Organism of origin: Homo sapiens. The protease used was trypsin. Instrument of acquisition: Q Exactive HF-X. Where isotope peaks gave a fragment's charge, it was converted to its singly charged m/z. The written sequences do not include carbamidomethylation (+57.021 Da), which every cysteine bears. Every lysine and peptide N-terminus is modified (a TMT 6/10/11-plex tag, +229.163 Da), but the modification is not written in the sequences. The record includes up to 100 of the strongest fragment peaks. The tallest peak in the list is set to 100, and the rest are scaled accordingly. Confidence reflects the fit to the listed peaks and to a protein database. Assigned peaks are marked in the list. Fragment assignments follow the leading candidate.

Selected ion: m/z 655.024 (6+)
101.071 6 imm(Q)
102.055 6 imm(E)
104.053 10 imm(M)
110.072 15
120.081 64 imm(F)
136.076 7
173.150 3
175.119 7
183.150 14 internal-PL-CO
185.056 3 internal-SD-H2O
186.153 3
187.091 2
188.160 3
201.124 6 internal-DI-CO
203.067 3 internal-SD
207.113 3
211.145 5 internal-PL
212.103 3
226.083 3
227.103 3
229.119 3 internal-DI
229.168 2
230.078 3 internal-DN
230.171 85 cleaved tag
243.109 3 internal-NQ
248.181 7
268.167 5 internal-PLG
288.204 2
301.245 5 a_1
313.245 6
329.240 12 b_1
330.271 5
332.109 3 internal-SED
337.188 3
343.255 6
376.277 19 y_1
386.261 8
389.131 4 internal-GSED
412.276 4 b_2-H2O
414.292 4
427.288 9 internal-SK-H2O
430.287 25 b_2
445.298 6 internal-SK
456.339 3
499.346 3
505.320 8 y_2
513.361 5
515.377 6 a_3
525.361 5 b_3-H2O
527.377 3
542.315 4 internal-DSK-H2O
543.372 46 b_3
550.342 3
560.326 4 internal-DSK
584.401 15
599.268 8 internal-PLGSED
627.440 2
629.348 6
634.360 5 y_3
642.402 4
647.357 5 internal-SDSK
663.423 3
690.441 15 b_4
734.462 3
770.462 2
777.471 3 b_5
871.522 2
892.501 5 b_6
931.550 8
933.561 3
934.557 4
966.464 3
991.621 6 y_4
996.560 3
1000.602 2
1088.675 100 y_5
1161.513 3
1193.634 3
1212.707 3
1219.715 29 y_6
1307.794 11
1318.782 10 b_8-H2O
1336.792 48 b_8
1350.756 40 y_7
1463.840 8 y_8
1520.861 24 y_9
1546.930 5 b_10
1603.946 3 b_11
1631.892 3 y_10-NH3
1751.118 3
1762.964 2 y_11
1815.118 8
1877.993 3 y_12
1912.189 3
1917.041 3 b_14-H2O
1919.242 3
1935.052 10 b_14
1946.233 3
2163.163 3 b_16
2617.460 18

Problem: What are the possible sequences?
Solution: VTLFSDSKPLGSEDIDNQGLMMPKEEK (0.99)

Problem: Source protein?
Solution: Ribosome biogenesis protein BMS1 homolog (BMS1, Q14692), residues 392 to 418.

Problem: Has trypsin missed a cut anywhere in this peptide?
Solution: After K24; 1 in total.

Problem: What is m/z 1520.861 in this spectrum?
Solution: m/z 1520.861 is identified as y_9, representing the last 9 residues (GLMMPKEEK), charge 1+.

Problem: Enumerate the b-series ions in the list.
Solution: b1, b2, b3, b4, b5, b6, b8, b10, b11, b14 and b16.